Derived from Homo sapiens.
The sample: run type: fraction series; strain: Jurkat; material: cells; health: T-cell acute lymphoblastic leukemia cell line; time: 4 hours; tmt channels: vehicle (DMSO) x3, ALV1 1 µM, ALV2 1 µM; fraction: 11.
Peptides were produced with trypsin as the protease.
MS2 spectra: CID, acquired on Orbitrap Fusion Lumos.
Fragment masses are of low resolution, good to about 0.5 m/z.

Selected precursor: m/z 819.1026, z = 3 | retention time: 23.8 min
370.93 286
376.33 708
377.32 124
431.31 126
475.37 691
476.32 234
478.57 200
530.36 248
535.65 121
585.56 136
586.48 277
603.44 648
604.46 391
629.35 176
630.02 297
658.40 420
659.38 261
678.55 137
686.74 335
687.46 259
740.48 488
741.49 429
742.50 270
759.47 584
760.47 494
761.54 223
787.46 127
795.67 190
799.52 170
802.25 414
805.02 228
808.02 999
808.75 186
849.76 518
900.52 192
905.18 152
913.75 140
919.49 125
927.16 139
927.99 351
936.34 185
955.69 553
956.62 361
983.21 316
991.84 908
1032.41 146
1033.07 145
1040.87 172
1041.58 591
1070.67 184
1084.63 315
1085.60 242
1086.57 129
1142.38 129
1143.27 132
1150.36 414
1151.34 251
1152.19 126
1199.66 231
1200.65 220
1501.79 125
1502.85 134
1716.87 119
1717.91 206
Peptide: [TMT6plex]-NSVQTPVENSTNSQHQVK[TMT6plex] (99%)
Elemental formula: C97[13C]8H173N29[15N]2O36 | Error: -0.4 ppm | Backbone bonds with an ion: 11 of 17 | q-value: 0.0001 | Species: Homo sapiens | Stretches of unproven order: N1-S2, P6-E8, S10-N12, S13-Q14
Fragment assignments:
376.33 y1
475.37 y2
603.44 y3
759.47 b5
955.69 y6
740.48 y4
658.40 b4
956.62 y6 isotope
686.74 y10 2+
1084.63 b8
370.93 y4 2+
530.36 b3
1085.60 b8 isotope
476.32 y2 isotope
478.57 y6 2+ or b7 2+
629.35 y9 2+
1040.87 b17 2+
927.16 b15 2+
431.31 b2
377.32 y1 isotope